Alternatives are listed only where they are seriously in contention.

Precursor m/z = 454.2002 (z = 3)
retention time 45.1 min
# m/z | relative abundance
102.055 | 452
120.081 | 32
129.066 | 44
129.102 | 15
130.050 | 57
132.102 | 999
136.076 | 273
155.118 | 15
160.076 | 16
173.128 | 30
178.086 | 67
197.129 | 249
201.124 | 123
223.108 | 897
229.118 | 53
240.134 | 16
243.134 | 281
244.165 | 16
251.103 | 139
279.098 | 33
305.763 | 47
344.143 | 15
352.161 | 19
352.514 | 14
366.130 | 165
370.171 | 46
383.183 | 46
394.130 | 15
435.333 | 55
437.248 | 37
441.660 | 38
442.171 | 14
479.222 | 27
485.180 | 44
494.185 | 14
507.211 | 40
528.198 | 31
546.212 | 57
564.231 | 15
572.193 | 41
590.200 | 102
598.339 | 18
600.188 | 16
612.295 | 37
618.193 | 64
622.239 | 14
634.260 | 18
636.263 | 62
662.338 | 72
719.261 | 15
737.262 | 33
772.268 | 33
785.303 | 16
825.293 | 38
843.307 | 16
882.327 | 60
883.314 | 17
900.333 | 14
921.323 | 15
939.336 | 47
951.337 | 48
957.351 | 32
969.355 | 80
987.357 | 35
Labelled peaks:
y1 +I: 132.102
b2 +SY: 251.103
b3 +D: 366.130
b4 +L: 479.222
b5 +D(+23.96): 618.193
b7 +PG: 772.268
b8 +A: 843.307
b9 +G: 900.333
b10 +S: 987.357
y2-H2O: 243.134
b5-H2O: 600.188
b8-H2O: 825.293
b9-H2O: 882.327
b10-H2O: 969.355
a2: 223.108
a5: 590.200
int. GA: 129.066
int. SL-CO: 173.128
int. SL: 201.124
int. DL: 229.118
int. YD: 279.098
int. PGAGS: 370.171
imm(E): 102.055
imm(Y): 136.076
Best match: SYDLDPGAGSLEI with an aluminium ion in place of three protons (+23.958 Da) (unlocalised), 0.90
Measured neutral mass: 1359.579 Da

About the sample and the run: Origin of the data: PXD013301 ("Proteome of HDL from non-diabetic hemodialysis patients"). Species: Homo sapiens. Digestion of the proteins employed trypsin. Instrument | Q Exactive.